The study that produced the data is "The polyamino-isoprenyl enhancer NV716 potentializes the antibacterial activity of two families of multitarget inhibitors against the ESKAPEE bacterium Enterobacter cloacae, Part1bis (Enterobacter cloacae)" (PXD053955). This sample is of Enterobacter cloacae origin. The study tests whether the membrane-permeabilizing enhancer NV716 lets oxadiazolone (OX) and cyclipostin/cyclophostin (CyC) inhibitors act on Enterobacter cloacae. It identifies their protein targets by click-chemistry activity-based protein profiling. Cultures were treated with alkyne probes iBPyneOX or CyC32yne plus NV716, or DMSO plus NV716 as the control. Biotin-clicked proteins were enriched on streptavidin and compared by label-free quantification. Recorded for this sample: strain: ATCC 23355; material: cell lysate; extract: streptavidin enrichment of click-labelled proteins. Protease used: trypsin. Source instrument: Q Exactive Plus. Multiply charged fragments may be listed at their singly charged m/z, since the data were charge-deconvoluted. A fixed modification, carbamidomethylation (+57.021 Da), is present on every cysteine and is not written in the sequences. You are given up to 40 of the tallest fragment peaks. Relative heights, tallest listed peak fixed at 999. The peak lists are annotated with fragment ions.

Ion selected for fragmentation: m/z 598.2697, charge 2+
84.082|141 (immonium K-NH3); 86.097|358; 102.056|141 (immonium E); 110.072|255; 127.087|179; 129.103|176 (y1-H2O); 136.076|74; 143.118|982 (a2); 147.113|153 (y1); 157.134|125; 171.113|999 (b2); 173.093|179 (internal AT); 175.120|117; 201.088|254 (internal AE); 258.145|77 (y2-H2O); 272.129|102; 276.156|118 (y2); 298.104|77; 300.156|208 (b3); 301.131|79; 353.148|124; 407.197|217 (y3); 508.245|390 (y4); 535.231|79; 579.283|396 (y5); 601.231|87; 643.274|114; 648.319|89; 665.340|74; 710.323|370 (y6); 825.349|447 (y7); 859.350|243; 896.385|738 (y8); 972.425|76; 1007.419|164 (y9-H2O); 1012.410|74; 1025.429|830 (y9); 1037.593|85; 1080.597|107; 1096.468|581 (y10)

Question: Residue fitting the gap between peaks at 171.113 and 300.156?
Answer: The separation is 129.043, consistent with glutamate (E) at residue mass 129.043.

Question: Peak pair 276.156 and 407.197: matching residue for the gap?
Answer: The interval measures 131.041 and matches methionine (M), residue mass 131.040.

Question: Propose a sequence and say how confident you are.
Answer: VAEADMATMEK
Estimated confidence: very strong

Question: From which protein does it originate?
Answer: Leucine--tRNA ligase (leuS, A0AB37VEQ7), residues 298 to 308 (not unique: other genes encoding it, 1).

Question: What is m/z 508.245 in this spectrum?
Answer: The ion observed at m/z 508.245 is y4. It represents the last 4 residues (TMEK), charge 1+.

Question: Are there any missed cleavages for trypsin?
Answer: None present.